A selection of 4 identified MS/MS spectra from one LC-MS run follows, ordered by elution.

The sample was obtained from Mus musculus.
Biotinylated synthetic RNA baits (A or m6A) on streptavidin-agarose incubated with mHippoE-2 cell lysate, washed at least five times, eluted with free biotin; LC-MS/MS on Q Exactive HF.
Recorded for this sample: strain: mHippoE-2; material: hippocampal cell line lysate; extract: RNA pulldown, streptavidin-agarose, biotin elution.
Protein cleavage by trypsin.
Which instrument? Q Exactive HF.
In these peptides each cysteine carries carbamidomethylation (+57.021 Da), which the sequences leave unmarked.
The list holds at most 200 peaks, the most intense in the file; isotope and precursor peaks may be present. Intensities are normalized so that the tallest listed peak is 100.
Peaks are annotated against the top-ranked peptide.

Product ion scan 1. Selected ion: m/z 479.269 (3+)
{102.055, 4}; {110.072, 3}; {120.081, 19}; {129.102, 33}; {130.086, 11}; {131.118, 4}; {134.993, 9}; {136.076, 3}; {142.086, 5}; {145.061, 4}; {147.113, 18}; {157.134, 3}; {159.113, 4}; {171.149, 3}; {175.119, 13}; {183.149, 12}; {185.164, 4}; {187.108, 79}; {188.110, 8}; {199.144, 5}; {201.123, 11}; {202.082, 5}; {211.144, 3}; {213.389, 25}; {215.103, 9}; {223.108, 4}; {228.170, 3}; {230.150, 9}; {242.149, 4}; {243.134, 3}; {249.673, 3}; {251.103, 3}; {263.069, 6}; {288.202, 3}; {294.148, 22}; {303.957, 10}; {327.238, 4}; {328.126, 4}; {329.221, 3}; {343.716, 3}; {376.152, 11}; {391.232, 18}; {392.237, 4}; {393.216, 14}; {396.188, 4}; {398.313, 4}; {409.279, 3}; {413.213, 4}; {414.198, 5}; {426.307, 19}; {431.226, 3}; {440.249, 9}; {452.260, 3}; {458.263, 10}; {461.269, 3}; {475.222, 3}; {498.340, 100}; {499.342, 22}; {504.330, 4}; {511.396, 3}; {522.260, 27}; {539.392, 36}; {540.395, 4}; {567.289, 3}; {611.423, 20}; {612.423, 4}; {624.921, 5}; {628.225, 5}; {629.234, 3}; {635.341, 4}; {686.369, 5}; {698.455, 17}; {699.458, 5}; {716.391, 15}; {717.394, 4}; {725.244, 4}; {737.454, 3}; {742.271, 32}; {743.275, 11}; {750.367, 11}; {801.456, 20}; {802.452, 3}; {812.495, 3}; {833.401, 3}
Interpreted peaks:
- 147.113: y1
- 294.148: y2
- 393.216: y3
- 522.260: y4
- 635.341: y5
- 750.367: y6
- 228.170: b2
- 327.238: b3
- 426.307: b4
- 539.392: b5
- 343.716: b6^2
- 801.456: b7
- 129.102: y1-18
- 130.086: y1-17
- 230.150: y2-64
- 458.263: y4-64
- 686.369: y6-64
- 833.401: y7-64
- 211.144: b2-17
- 409.279: b4-17
- 737.454: b7-64
- 398.313: a4
- 511.396: a5
- 376.152: int(LM[Oxidation]D)
- 475.222: int(VLM[Oxidation]D)
- 102.055: immonium E
- 540.395: b5 iso1
- 802.452: b7 iso1
Proposed peptides:
- KVVVLM[Oxidation]DLEVM[Oxidation]K [very strong]
Protein match: Replication protein A 70 kDa DNA-binding subunit (Rpa1, Q8VEE4)
Position in protein: 92-103
Organism: Mus musculus

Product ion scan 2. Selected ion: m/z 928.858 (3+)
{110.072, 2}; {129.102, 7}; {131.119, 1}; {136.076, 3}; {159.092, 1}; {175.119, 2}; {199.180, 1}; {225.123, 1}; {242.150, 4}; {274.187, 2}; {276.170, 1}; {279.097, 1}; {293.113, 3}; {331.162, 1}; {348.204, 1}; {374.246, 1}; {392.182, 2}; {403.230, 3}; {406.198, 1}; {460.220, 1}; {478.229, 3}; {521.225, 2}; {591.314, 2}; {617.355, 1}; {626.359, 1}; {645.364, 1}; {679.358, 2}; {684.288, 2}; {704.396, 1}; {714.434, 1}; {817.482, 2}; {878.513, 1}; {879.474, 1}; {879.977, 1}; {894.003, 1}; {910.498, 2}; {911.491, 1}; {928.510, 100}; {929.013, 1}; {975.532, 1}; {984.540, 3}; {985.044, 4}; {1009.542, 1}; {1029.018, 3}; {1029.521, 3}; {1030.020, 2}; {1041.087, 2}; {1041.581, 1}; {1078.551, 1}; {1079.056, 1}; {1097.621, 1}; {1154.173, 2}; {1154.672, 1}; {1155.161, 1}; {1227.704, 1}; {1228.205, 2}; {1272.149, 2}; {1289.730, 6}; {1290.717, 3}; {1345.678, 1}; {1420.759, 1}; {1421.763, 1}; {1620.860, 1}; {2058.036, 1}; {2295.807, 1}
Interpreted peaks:
- 878.513: y7
- 1289.730: y11
- 645.364: y11^2
- 1420.759: y12
- 1620.860: y14
- 879.474: y15^2
- 984.540: y17^2
- 1041.087: y18^2
- 1097.621: y19^2
- 1154.173: y20^2
- 1227.704: y21^2
- 331.162: b3
- 478.229: b4
- 591.314: b5
- 704.396: b6
- 817.482: b7
- 626.359: b11^2
- 129.102: y1-18
- 975.532: y8-17
- 460.220: b4-18
- 617.355: b11-18^2
- 1009.542: b18-17^2
- 348.204: int(PLH)
- 374.246: int(FLI)
- 679.358: int(PLHSLM)
- 110.072: immonium H
- 879.977: y15^2 iso1
- 985.044: y17^2 iso1
- 1041.581: y18^2 iso1
- 1154.672: y20^2 iso1
- 1421.763: y12 iso1
Proposed peptides:
- SDKFLIIPLHSLMPTVNQTQVFKK [strong]
Protein match: ATP-dependent DNA/RNA helicase DHX36 (Dhx36, Q8VHK9)
Position in protein: 509-532
Organism: Mus musculus

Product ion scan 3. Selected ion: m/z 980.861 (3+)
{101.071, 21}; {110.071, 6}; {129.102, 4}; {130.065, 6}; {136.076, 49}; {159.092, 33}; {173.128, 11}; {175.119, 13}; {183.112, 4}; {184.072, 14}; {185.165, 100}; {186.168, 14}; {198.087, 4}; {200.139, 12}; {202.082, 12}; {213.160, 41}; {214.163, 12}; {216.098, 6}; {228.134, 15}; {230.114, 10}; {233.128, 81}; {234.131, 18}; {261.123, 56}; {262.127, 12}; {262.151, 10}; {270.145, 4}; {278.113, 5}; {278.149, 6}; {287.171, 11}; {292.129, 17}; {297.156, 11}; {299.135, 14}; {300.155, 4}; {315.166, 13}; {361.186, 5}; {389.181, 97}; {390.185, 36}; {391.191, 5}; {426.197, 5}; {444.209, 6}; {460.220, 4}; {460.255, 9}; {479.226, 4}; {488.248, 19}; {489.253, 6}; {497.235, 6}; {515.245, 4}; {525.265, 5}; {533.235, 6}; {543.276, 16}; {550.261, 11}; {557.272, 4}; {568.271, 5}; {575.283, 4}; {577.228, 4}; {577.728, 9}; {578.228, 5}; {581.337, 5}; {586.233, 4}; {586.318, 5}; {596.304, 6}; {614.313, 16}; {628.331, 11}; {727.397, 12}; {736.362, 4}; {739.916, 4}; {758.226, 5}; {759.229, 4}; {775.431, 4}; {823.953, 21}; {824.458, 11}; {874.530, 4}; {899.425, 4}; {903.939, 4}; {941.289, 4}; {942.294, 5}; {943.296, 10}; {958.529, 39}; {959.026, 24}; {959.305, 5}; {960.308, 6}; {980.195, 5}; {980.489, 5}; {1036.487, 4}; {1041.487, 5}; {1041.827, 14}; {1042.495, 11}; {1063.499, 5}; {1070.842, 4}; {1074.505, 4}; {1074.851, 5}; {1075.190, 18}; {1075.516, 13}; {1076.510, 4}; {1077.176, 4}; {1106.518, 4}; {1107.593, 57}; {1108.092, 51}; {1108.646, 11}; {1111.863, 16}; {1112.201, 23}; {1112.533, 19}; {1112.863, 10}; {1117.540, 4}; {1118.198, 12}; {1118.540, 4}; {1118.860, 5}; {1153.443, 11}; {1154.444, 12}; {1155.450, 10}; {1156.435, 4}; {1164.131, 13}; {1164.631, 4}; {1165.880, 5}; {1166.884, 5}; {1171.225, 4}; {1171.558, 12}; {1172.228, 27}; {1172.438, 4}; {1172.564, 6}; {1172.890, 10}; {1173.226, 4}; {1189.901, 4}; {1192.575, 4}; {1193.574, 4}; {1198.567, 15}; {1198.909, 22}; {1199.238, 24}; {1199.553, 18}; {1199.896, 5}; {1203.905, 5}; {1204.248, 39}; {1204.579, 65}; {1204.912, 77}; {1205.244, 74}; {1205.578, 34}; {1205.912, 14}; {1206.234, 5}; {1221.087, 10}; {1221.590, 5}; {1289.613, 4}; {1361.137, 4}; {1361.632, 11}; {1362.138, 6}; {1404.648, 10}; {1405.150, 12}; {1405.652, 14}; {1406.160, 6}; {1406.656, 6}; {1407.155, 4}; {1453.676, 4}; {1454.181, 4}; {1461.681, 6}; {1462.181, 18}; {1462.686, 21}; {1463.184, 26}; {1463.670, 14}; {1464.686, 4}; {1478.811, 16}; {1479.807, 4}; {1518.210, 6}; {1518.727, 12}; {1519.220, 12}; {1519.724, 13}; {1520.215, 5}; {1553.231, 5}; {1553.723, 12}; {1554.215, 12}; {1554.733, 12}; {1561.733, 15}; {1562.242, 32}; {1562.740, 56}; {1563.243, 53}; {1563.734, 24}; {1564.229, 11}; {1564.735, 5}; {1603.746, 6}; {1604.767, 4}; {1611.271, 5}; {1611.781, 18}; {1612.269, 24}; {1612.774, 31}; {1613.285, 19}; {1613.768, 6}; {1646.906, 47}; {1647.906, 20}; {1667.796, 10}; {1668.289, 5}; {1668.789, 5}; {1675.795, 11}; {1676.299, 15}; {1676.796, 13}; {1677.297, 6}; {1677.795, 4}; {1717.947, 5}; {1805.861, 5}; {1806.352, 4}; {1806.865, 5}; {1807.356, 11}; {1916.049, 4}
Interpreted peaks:
- 874.530: y8
- 1108.646: y10
- 1478.811: y13
- 739.916: y13^2
- 775.431: y14^2
- 1646.906: y15
- 823.953: y15^2
- 1717.947: y16
- 1916.049: y18
- 958.529: y18^2
- 1107.593: y21^2
- 1164.131: y22^2
- 216.098: b3
- 315.166: b4
- 444.209: b5
- 543.276: b6
- 614.313: b7
- 727.397: b8
- 129.102: y1-18
- 198.087: b3-18
- 297.156: b4-18
- 426.197: b5-18
- 525.265: b6-18
- 596.304: b7-18
- 287.171: a4
- 586.318: a7
- 270.145: int(PTA)
- 299.135: int(PSN)
- 300.155: int(EVA)
- 497.235: int(PSNPT)
- 568.271: int(PSNPTA)
- 110.071: immonium H
- 824.458: y15^2 iso1
- 959.026: y18^2 iso1
- 1108.092: y21^2 iso1
- 1164.631: y22^2 iso1
- 1479.807: y13 iso1
- 1647.906: y15 iso1
Proposed peptides:
- ASGVEVALPSNPTAPAPLCPHGPTLLFVK [strong]
Protein match: rRNA N(6)-adenosine-methyltransferase ZCCHC4 (Zcchc4, Q8BKW4)
Position in protein: 21-49
Organism: Mus musculus

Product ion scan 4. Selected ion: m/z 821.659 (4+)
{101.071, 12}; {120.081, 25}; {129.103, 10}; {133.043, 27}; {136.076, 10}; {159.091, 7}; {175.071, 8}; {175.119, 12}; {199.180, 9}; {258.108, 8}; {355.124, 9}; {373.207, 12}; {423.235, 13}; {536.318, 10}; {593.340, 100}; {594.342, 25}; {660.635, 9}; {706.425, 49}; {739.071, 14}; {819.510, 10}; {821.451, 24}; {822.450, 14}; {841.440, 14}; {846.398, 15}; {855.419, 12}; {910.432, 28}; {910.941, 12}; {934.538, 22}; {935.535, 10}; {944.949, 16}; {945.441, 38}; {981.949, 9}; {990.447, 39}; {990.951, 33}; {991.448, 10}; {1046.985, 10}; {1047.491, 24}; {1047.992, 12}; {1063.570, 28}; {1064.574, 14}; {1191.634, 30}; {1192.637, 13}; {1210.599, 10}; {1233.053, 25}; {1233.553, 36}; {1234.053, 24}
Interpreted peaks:
- 175.119: y1
- 423.235: y3
- 536.318: y4
- 593.340: y5
- 706.425: y6
- 819.510: y7
- 934.538: y8
- 1063.570: y9
- 1191.634: y10
- 841.440: b8
- 846.398: b16^2
- 910.432: b17^2
- 990.447: b18^2
- 660.635: b18^3
- 1046.985: b19^2
- 1233.053: b22^2
- 258.108: int(QE)
- 101.071: immonium Q
- 120.081: immonium F
- 133.043: immonium C(cam)
- 594.342: y5 iso1
- 910.941: b17^2 iso1
- 935.535: y8 iso1
- 990.951: b18^2 iso1
- 991.448: b18^2 iso2
- 1047.491: b19^2 iso1
- 1047.992: b19^2 iso2
- 1064.574: y9 iso1
- 1192.637: y10 iso1
- 1233.553: b22^2 iso1
- 1234.053: b22^2 iso2
Proposed peptides:
- KTPSQEGLPLEHMAGDQCIQEDLLGLTFR [strong]
Protein match: tRNA (uracil-5-)-methyltransferase homolog A (Trmt2a, Q8BNV1)
Position in protein: 365-393
Organism: Mus musculus